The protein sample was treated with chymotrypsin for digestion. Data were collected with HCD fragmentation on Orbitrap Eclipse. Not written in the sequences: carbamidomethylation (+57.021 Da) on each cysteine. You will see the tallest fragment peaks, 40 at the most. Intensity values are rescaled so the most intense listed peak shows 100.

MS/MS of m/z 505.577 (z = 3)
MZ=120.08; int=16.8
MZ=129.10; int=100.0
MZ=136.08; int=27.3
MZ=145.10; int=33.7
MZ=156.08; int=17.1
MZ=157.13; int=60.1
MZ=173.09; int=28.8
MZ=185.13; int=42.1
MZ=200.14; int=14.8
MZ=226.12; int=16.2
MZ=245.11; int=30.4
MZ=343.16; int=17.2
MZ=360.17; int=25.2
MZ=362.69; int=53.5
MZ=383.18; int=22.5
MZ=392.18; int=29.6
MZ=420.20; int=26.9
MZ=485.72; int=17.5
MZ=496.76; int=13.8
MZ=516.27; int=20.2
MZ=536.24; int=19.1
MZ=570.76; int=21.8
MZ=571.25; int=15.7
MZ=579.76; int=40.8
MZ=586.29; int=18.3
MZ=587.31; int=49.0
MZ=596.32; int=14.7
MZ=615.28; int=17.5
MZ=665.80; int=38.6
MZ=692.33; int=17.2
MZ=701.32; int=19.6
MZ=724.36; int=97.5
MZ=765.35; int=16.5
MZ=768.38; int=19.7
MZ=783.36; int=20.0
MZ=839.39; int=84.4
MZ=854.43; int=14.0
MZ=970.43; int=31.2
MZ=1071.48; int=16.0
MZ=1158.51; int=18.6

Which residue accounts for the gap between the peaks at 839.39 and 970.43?
The peaks are 131.04 apart, matching methionine (M) with residue mass 131.04.

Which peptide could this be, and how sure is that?
* LATASTMDHARHGF [0.99]

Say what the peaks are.
724.36 = y6+, 839.39 = y7+, 157.13 = a2+, 362.69 = y6++, 587.31 = y5+, 185.13 = b2+, 579.76 = y10++, 665.80 = y12++, 145.10 = internal AT-CO, 970.43 = y8+, 173.09 = internal AT, 420.20 = y7++, 360.17 = y3+, 570.76 = y10-H2O++, 516.27 = y4+, 701.32 = y13++, 536.24 = y9++, 1158.51 = y10+, 615.28 = y11++, 485.72 = y8++, 120.08 = F immonium, 1071.48 = y9+, 571.25 = y10-NH3++

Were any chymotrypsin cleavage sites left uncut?
1 missed, following L1.

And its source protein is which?
Myelin basic protein (MBP, P02686), residues 149 to 162.